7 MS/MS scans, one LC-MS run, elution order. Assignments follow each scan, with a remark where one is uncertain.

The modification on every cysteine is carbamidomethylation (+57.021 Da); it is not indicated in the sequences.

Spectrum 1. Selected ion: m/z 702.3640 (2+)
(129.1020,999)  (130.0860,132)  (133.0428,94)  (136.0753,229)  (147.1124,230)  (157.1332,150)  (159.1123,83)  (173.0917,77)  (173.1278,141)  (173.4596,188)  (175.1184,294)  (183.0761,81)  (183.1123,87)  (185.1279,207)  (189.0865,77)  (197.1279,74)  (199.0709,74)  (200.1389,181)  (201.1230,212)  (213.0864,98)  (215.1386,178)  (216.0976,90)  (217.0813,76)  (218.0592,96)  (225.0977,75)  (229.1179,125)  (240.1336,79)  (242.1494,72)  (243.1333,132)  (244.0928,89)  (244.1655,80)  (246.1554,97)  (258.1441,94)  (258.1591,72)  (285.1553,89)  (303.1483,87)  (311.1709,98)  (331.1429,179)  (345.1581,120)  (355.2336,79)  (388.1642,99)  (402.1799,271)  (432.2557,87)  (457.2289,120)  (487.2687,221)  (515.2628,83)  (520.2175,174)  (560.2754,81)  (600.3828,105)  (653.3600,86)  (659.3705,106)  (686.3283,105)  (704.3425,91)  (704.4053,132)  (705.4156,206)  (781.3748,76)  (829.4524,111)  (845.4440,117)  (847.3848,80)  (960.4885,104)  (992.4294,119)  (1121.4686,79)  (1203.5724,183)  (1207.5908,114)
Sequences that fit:
1) AKNEMNDQLIAR picked at isotope +1 [more likely than not]
Measured neutral mass: 1402.713 Da (M+1 peak)
Fragment ions:
(129.1020,999) [unknown]  (130.0860,132) [unknown]  (133.0428,94) [unknown]  (136.0753,229) [unknown]  (147.1124,230) [unknown]  (157.1332,150) [unknown]  (159.1123,83) [unknown]  (173.0917,77) [unknown]  (173.1278,141) [unknown]  (173.4596,188) [unknown]  (175.1184,294) [y1]  (183.0761,81) [unknown]  (183.1123,87) [b2-NH3]  (185.1279,207) [unknown]  (189.0865,77) [unknown]  (197.1279,74) [unknown]  (199.0709,74) [unknown]  (200.1389,181) [b2]  (201.1230,212) [unknown]  (213.0864,98) [unknown]  (215.1386,178) [unknown]  (216.0976,90) [unknown]  (217.0813,76) [unknown]  (218.0592,96) [unknown]  (225.0977,75) [unknown]  (229.1179,125) [unknown]  (240.1336,79) [unknown]  (242.1494,72) [unknown]  (243.1333,132) [unknown]  (244.0928,89) [unknown]  (244.1655,80) [unknown]  (246.1554,97) [y2]  (258.1441,94) [unknown]  (258.1591,72) [unknown]  (285.1553,89) [unknown]  (303.1483,87) [unknown]  (311.1709,98) [unknown]  (331.1429,179) [unknown]  (345.1581,120) [unknown]  (355.2336,79) [unknown]  (388.1642,99) [unknown]  (402.1799,271) [unknown]  (432.2557,87) [unknown]  (457.2289,120) [unknown]  (487.2687,221) [unknown]  (515.2628,83) [unknown]  (520.2175,174) [unknown]  (560.2754,81) [unknown]  (600.3828,105) [y5]  (653.3600,86) [unknown]  (659.3705,106) [unknown]  (686.3283,105) [unknown]  (704.3425,91) [unknown]  (704.4053,132) [unknown]  (705.4156,206) [unknown]  (781.3748,76) [unknown]  (829.4524,111) [y7]  (845.4440,117) [unknown]  (847.3848,80) [unknown]  (960.4885,104) [y8]  (992.4294,119) [unknown]  (1121.4686,79) [unknown]  (1203.5724,183) [y10]  (1207.5908,114) [unknown]

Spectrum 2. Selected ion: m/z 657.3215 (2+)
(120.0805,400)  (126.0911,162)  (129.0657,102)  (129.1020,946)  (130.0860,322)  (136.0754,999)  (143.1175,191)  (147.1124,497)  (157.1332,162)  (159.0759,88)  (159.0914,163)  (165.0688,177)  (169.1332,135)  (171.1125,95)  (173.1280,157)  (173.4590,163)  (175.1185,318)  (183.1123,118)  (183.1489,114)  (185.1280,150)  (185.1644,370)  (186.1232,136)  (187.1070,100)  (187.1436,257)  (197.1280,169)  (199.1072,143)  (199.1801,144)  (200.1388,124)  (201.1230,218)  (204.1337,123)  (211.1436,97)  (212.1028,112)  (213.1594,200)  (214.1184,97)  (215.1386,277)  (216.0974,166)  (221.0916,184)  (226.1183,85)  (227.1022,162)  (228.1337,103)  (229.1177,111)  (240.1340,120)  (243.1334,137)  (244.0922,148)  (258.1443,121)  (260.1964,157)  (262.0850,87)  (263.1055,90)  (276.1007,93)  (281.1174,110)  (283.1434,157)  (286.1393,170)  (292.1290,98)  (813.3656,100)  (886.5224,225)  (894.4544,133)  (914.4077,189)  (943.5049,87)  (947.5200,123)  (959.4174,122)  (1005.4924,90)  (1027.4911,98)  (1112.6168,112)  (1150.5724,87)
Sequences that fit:
1) GDILTEGYSTEK picked at isotope +1 [more likely than not]
Measured neutral mass: 1312.628 Da (M+1 peak)
Fragment ions:
(120.0805,400) [unknown]  (126.0911,162) [unknown]  (129.0657,102) [unknown]  (129.1020,946) [y1-H2O]  (130.0860,322) [y1-NH3]  (136.0754,999) [imm. Y]  (143.1175,191) [unknown]  (147.1124,497) [y1]  (157.1332,162) [unknown]  (159.0759,88) [unknown]  (159.0914,163) [unknown]  (165.0688,177) [unknown]  (169.1332,135) [unknown]  (171.1125,95) [unknown]  (173.1280,157) [unknown]  (173.4590,163) [unknown]  (175.1185,318) [unknown]  (183.1123,118) [unknown]  (183.1489,114) [unknown]  (185.1280,150) [unknown]  (185.1644,370) [unknown]  (186.1232,136) [unknown]  (187.1070,100) [unknown]  (187.1436,257) [unknown]  (197.1280,169) [unknown]  (199.1072,143) [unknown]  (199.1801,144) [unknown]  (200.1388,124) [unknown]  (201.1230,218) [unknown]  (204.1337,123) [unknown]  (211.1436,97) [unknown]  (212.1028,112) [unknown]  (213.1594,200) [unknown]  (214.1184,97) [unknown]  (215.1386,277) [unknown]  (216.0974,166) [unknown]  (221.0916,184) [unknown]  (226.1183,85) [unknown]  (227.1022,162) [unknown]  (228.1337,103) [unknown]  (229.1177,111) [unknown]  (240.1340,120) [unknown]  (243.1334,137) [unknown]  (244.0922,148) [unknown]  (258.1443,121) [a3]  (260.1964,157) [unknown]  (262.0850,87) [unknown]  (263.1055,90) [unknown]  (276.1007,93) [unknown]  (281.1174,110) [unknown]  (283.1434,157) [unknown]  (286.1393,170) [b3]  (292.1290,98) [unknown]  (813.3656,100) [y7]  (886.5224,225) [unknown]  (894.4544,133) [unknown]  (914.4077,189) [y8]  (943.5049,87) [unknown]  (947.5200,123) [unknown]  (959.4174,122) [unknown]  (1005.4924,90) [unknown]  (1027.4911,98) [y9]  (1112.6168,112) [unknown]  (1150.5724,87) [unknown]

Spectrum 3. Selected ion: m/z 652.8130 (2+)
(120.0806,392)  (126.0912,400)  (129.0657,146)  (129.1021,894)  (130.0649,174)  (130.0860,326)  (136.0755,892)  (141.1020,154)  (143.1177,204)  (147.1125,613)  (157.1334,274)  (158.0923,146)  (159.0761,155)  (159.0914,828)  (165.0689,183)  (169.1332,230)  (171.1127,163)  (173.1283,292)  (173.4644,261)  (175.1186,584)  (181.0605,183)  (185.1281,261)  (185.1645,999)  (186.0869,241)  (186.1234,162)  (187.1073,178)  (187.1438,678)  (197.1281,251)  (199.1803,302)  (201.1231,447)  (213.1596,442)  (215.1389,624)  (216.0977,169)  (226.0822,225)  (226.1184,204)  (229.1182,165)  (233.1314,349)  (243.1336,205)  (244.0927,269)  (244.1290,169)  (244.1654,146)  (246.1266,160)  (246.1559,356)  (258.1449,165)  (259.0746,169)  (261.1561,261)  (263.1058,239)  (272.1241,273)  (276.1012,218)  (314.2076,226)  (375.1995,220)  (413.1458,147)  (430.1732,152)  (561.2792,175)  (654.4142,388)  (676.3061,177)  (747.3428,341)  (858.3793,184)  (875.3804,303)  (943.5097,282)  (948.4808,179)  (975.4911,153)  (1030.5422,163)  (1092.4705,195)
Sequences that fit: not identified
Measured neutral mass: 1303.611 Da

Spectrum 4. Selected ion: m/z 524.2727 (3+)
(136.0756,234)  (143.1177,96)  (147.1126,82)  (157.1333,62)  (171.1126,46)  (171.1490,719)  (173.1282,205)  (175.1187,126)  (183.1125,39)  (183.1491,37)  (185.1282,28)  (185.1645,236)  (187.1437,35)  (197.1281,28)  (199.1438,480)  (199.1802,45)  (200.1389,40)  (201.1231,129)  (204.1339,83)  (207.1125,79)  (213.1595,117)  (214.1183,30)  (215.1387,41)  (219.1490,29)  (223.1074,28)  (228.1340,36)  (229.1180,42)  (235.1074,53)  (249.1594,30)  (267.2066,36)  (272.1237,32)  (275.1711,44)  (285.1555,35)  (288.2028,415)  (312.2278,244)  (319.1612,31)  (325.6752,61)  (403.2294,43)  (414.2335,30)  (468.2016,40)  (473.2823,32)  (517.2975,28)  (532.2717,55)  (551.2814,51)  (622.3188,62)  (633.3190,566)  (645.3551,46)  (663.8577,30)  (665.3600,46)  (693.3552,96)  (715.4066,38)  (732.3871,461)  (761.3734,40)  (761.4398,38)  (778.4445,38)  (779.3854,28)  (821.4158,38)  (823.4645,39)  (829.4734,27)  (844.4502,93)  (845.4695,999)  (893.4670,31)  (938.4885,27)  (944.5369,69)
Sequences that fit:
1) VAHCPITVAAFEAGK [highly likely]
PTMs: only the fixed ones
Measured neutral mass: 1569.796 Da
Fragment ions:
(136.0756,234) [unknown]  (143.1177,96) [a2]  (147.1126,82) [y1]  (157.1333,62) [unknown]  (171.1126,46) [b2]  (171.1490,719) [unknown]  (173.1282,205) [unknown]  (175.1187,126) [unknown]  (183.1125,39) [unknown]  (183.1491,37) [unknown]  (185.1282,28) [unknown]  (185.1645,236) [unknown]  (187.1437,35) [unknown]  (197.1281,28) [unknown]  (199.1438,480) [unknown]  (199.1802,45) [unknown]  (200.1389,40) [unknown]  (201.1231,129) [unknown]  (204.1339,83) [y2]  (207.1125,79) [unknown]  (213.1595,117) [unknown]  (214.1183,30) [unknown]  (215.1387,41) [unknown]  (219.1490,29) [unknown]  (223.1074,28) [unknown]  (228.1340,36) [unknown]  (229.1180,42) [unknown]  (235.1074,53) [unknown]  (249.1594,30) [unknown]  (267.2066,36) [unknown]  (272.1237,32) [unknown]  (275.1711,44) [y3]  (285.1555,35) [unknown]  (288.2028,415) [unknown]  (312.2278,244) [unknown]  (319.1612,31) [unknown]  (325.6752,61) [unknown]  (403.2294,43) [unknown]  (414.2335,30) [unknown]  (468.2016,40) [b4]  (473.2823,32) [unknown]  (517.2975,28) [unknown]  (532.2717,55) [unknown]  (551.2814,51) [y5]  (622.3188,62) [y6]  (633.3190,566) [unknown]  (645.3551,46) [unknown]  (663.8577,30) [unknown]  (665.3600,46) [unknown]  (693.3552,96) [y7]  (715.4066,38) [unknown]  (732.3871,461) [unknown]  (761.3734,40) [b7-H2O]  (761.4398,38) [unknown]  (778.4445,38) [unknown]  (779.3854,28) [b7]  (821.4158,38) [unknown]  (823.4645,39) [unknown]  (829.4734,27) [unknown]  (844.4502,93) [unknown]  (845.4695,999) [unknown]  (893.4670,31) [y9]  (938.4885,27) [unknown]  (944.5369,69) [unknown]

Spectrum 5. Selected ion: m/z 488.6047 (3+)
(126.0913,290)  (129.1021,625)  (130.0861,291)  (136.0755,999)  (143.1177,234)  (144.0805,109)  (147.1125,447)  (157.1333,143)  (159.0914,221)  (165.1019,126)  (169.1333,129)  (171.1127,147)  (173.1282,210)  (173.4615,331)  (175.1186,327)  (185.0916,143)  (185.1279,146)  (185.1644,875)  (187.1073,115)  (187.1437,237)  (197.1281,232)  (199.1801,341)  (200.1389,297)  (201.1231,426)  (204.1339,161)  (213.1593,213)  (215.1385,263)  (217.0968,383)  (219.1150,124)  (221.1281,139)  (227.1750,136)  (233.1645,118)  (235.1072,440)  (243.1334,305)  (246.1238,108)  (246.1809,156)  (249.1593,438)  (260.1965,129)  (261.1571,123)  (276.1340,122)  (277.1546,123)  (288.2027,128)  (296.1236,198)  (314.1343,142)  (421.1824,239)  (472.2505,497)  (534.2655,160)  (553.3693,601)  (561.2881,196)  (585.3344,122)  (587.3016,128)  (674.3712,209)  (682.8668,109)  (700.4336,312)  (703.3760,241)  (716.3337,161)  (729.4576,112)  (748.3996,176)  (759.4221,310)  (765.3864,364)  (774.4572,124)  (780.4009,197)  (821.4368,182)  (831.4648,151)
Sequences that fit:
1) VPADHIFVLPNNK [highly likely]
PTMs: none
Measured neutral mass: 1462.792 Da
Fragment ions:
(126.0913,290) [unknown]  (129.1021,625) [y1-H2O]  (130.0861,291) [y1-NH3]  (136.0755,999) [unknown]  (143.1177,234) [unknown]  (144.0805,109) [unknown]  (147.1125,447) [y1]  (157.1333,143) [unknown]  (159.0914,221) [unknown]  (165.1019,126) [unknown]  (169.1333,129) [a2]  (171.1127,147) [unknown]  (173.1282,210) [unknown]  (173.4615,331) [unknown]  (175.1186,327) [unknown]  (185.0916,143) [unknown]  (185.1279,146) [unknown]  (185.1644,875) [unknown]  (187.1073,115) [unknown]  (187.1437,237) [unknown]  (197.1281,232) [b2]  (199.1801,341) [unknown]  (200.1389,297) [unknown]  (201.1231,426) [unknown]  (204.1339,161) [unknown]  (213.1593,213) [unknown]  (215.1385,263) [unknown]  (217.0968,383) [unknown]  (219.1150,124) [unknown]  (221.1281,139) [unknown]  (227.1750,136) [unknown]  (233.1645,118) [unknown]  (235.1072,440) [unknown]  (243.1334,305) [unknown]  (246.1238,108) [unknown]  (246.1809,156) [unknown]  (249.1593,438) [unknown]  (260.1965,129) [unknown]  (261.1571,123) [y2]  (276.1340,122) [unknown]  (277.1546,123) [unknown]  (288.2027,128) [unknown]  (296.1236,198) [unknown]  (314.1343,142) [unknown]  (421.1824,239) [unknown]  (472.2505,497) [y4]  (534.2655,160) [unknown]  (553.3693,601) [unknown]  (561.2881,196) [unknown]  (585.3344,122) [y5]  (587.3016,128) [unknown]  (674.3712,209) [unknown]  (682.8668,109) [y12 2+]  (700.4336,312) [unknown]  (703.3760,241) [unknown]  (716.3337,161) [unknown]  (729.4576,112) [unknown]  (748.3996,176) [unknown]  (759.4221,310) [unknown]  (765.3864,364) [unknown]  (774.4572,124) [unknown]  (780.4009,197) [b7]  (821.4368,182) [unknown]  (831.4648,151) [y7]

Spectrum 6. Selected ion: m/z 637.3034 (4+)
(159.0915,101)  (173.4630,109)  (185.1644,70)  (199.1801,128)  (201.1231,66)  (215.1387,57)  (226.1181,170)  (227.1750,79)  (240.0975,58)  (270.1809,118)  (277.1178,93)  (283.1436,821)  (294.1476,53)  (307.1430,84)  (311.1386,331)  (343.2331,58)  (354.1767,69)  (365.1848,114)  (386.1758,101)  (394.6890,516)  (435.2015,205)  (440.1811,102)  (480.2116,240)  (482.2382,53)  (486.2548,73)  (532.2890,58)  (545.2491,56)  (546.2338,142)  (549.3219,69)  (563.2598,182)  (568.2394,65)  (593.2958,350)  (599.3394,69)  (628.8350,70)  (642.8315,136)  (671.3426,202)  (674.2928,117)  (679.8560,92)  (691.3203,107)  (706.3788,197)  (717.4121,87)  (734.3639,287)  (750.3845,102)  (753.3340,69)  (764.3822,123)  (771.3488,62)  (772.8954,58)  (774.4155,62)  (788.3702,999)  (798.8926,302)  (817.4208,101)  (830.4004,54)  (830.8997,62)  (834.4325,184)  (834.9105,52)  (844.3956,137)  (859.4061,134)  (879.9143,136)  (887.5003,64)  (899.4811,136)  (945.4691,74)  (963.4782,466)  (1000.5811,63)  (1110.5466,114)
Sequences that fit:
1) KIEDISGFTHGVGWCAPQQGACK [highly likely]
2) EIKDISGFTHGVGWCAPQQGACK [less likely]
The fragments do not clearly separate these candidates.
PTMs: only the fixed ones
Measured neutral mass: 2545.184 Da
Fragment ions (best match):
(159.0915,101) [imm. W]  (173.4630,109) [unknown]  (185.1644,70) [unknown]  (199.1801,128) [unknown]  (201.1231,66) [internal IS]  (215.1387,57) [unknown]  (226.1181,170) [internal PQ]  (227.1750,79) [unknown]  (240.0975,58) [unknown]  (270.1809,118) [unknown]  (277.1178,93) [unknown]  (283.1436,821) [unknown]  (294.1476,53) [unknown]  (307.1430,84) [y2]  (311.1386,331) [unknown]  (343.2331,58) [a3]  (354.1767,69) [internal PQQ]  (365.1848,114) [unknown]  (386.1758,101) [y7-NH3 2+]  (394.6890,516) [y7 2+]  (435.2015,205) [y4]  (440.1811,102) [unknown]  (480.2116,240) [unknown]  (482.2382,53) [internal PQQGA]  (486.2548,73) [b4]  (532.2890,58) [unknown]  (545.2491,56) [unknown]  (546.2338,142) [y5-NH3]  (549.3219,69) [unknown]  (563.2598,182) [y5]  (568.2394,65) [unknown]  (593.2958,350) [b11 2+]  (599.3394,69) [b5]  (628.8350,70) [unknown]  (642.8315,136) [b12 2+]  (671.3426,202) [b13 2+]  (674.2928,117) [y6-NH3]  (679.8560,92) [unknown]  (691.3203,107) [y6]  (706.3788,197) [unknown]  (717.4121,87) [unknown]  (734.3639,287) [unknown]  (750.3845,102) [unknown]  (753.3340,69) [unknown]  (764.3822,123) [b14 2+]  (771.3488,62) [y7-NH3]  (772.8954,58) [unknown]  (774.4155,62) [unknown]  (788.3702,999) [y7]  (798.8926,302) [unknown]  (817.4208,101) [unknown]  (830.4004,54) [unknown]  (830.8997,62) [unknown]  (834.4325,184) [unknown]  (834.9105,52) [unknown]  (844.3956,137) [b15 2+]  (859.4061,134) [y8]  (879.9143,136) [b16 2+]  (887.5003,64) [unknown]  (899.4811,136) [unknown]  (945.4691,74) [unknown]  (963.4782,466) [unknown]  (1000.5811,63) [unknown]  (1110.5466,114) [b10-H2O]

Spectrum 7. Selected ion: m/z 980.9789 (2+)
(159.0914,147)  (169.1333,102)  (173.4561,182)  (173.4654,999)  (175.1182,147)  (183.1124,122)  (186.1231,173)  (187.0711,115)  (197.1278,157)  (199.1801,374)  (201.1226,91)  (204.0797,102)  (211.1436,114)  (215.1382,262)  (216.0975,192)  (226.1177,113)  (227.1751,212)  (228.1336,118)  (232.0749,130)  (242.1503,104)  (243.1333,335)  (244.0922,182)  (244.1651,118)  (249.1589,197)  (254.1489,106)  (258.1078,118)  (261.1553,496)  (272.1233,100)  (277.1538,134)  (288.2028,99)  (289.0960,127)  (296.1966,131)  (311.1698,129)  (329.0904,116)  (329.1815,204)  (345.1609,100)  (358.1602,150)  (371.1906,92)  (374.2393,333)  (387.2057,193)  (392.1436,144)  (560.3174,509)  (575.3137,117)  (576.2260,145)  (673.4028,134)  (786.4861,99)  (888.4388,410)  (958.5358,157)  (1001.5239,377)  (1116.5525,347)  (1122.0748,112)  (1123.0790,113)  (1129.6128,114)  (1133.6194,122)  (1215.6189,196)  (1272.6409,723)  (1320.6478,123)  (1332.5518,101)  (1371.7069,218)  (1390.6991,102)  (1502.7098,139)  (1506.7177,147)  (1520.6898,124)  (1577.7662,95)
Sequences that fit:
1) ILCAGENDEGDLIWINK picked at isotope +1 [almost certain]
PTMs: only the fixed ones
Measured neutral mass: 1959.943 Da (M+1 peak)
Fragment ions:
(159.0914,147) [imm. W]  (169.1333,102) [unknown]  (173.4561,182) [unknown]  (173.4654,999) [unknown]  (175.1182,147) [unknown]  (183.1124,122) [unknown]  (186.1231,173) [unknown]  (187.0711,115) [unknown]  (197.1278,157) [unknown]  (199.1801,374) [a2]  (201.1226,91) [unknown]  (204.0797,102) [unknown]  (211.1436,114) [unknown]  (215.1382,262) [unknown]  (216.0975,192) [unknown]  (226.1177,113) [unknown]  (227.1751,212) [b2]  (228.1336,118) [unknown]  (232.0749,130) [unknown]  (242.1503,104) [unknown]  (243.1333,335) [unknown]  (244.0922,182) [unknown]  (244.1651,118) [unknown]  (249.1589,197) [unknown]  (254.1489,106) [unknown]  (258.1078,118) [internal AGE]  (261.1553,496) [y2]  (272.1233,100) [unknown]  (277.1538,134) [unknown]  (288.2028,99) [unknown]  (289.0960,127) [internal CAG]  (296.1966,131) [unknown]  (311.1698,129) [unknown]  (329.0904,116) [unknown]  (329.1815,204) [unknown]  (345.1609,100) [internal LCA]  (358.1602,150) [unknown]  (371.1906,92) [unknown]  (374.2393,333) [y3]  (387.2057,193) [b3]  (392.1436,144) [unknown]  (560.3174,509) [y4]  (575.3137,117) [unknown]  (576.2260,145) [unknown]  (673.4028,134) [y5]  (786.4861,99) [y6]  (888.4388,410) [unknown]  (958.5358,157) [y8]  (1001.5239,377) [unknown]  (1116.5525,347) [unknown]  (1122.0748,112) [unknown]  (1123.0790,113) [unknown]  (1129.6128,114) [unknown]  (1133.6194,122) [unknown]  (1215.6189,196) [unknown]  (1272.6409,723) [unknown]  (1320.6478,123) [unknown]  (1332.5518,101) [unknown]  (1371.7069,218) [unknown]  (1390.6991,102) [unknown]  (1502.7098,139) [y13]  (1506.7177,147) [unknown]  (1520.6898,124) [unknown]  (1577.7662,95) [unknown]

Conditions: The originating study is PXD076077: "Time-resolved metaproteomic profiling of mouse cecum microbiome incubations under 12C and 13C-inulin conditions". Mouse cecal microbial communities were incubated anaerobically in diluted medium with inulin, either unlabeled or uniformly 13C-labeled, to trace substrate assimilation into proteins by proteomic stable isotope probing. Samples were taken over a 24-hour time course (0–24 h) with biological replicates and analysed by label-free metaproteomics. Proteolysis: trypsin. The measurements used Orbitrap Fusion as the mass spectrometer and HCD for fragmentation.